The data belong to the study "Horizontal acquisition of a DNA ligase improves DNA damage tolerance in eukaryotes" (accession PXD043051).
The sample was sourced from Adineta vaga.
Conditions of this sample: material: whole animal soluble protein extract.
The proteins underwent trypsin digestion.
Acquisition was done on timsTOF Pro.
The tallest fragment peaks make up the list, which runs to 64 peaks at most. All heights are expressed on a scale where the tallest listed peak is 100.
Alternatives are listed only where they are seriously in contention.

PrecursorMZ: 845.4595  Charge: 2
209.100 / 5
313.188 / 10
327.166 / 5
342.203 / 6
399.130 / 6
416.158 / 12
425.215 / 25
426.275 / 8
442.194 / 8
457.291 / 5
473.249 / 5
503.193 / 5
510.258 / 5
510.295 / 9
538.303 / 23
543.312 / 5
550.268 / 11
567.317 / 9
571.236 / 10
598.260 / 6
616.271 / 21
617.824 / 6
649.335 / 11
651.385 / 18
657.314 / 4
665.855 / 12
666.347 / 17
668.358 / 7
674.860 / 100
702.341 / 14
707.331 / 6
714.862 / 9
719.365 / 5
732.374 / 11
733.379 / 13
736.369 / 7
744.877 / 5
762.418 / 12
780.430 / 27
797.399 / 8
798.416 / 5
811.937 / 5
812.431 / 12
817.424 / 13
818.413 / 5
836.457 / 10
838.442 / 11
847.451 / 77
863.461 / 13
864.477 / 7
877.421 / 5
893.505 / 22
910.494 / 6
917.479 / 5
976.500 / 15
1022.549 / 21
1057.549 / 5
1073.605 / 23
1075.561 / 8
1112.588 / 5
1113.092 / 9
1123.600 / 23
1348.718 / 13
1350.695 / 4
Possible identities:
#1 LLDPQTELEIISYR (almost certain)
Mods: none
Elemental formula: C76H124N18O25
Calculated mass: 1688.8985 Da
Error: +3.5 ppm
Matched intensity: 48%
Backbone bonds with an ion: 9 of 13
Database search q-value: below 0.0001
Measured neutral mass: 1688.904 Da
Stretches of unproven order: P4-Q5, S12-R14
Peak annotations: 327.166 (int. PQT), 342.203 (b3), 425.215 (y3), 442.194 (int. DPQT), 538.303 (y4), 567.317 (b5), 617.824 (y10-NH3(2+)), 651.385 (y5), 665.855 (y11-H2O(2+)), 666.347 (y11-NH3(2+)), 668.358 (b6), 674.860 (y11(2+)), 732.374 (y12(2+)), 762.418 (y6-H2O), 780.430 (y6), 797.399 (b7), 836.457 (p-H2O(2+)), 893.505 (y7), 910.494 (b8), 1022.549 (y8), 1123.600 (y9), 1348.718 (y11)